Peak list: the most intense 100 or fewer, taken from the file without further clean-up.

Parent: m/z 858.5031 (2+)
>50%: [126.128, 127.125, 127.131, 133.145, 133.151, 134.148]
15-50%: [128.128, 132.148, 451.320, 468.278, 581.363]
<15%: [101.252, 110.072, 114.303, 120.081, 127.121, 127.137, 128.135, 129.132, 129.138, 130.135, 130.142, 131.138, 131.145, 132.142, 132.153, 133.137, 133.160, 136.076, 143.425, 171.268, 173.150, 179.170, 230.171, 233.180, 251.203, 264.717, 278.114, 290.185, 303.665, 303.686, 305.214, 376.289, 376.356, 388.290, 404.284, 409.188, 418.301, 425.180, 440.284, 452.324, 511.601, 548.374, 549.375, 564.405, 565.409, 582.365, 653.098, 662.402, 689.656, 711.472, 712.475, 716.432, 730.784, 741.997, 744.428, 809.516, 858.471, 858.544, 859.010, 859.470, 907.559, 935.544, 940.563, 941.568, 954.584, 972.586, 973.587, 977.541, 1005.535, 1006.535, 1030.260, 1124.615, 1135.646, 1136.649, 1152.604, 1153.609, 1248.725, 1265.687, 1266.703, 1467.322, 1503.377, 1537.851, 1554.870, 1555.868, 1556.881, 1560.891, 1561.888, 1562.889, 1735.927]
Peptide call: (+304.21)-YLYNFFLK(+304.21)
Confidence: 0.98
Mods: a TMTpro tag on the N-terminus and a TMTpro tag on K8
Elemental formula: C74[13C]14H128N12[15N]4O18
Bond coverage: 6 of 7
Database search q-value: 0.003
Source protein: TBC domain-containing protein kinase-like protein (TBCK, Q8TEA7)
Location: 577-584
Species: Homo sapiens
Peak assignments: 120.081: immonium F | 126.128: reporter ion | 127.121: reporter ion | 127.125: reporter ion | 127.131: reporter ion | 127.137: reporter ion | 128.128: reporter ion | 128.135: reporter ion | 129.132: reporter ion | 129.138: reporter ion | 130.135: reporter ion | 130.142: reporter ion | 131.138: reporter ion | 131.145: reporter ion | 132.142: reporter ion | 132.148: reporter ion | 132.153: reporter ion | 133.137: reporter ion | 133.145: reporter ion | 133.151: reporter ion | 134.148: reporter ion | 136.076: immonium Y | 278.114: int YN | 305.214: cleaved tag | 409.188: int NFF | 425.180: int YNF | 440.284: a1+ | 451.320: y1+ | 452.324: y1+ isotope | 468.278: b1+ | 564.405: y2+ | 565.409: y2+ isotope | 581.363: b2+ | 582.365: b2+ isotope | 711.472: y3+ | 712.475: y3+ isotope | 716.432: a3+ | 744.428: b3+ | 972.586: y5+ | 973.587: y5+ isotope | 977.541: a5+ | 1005.535: b5+ | 1006.535: b5+ isotope | 1124.615: a6+ | 1135.646: y6+ | 1136.649: y6+ isotope | 1152.604: b6+ | 1153.609: b6+ isotope | 1248.725: y7+ | 1265.687: b7+

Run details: The sample was prepared from Homo sapiens. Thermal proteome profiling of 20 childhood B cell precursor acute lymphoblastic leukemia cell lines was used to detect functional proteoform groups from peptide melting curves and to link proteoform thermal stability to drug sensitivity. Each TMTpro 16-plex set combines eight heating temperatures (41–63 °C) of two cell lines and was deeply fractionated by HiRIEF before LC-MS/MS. The sample: material: cells; health: childhood B cell precursor acute lymphoblastic leukemia; extract: soluble protein after heat treatment; fraction: 56. The peptides result from digestion with trypsin. Tandem mass spectra were obtained on Q Exactive HF by means of HCD fragmentation.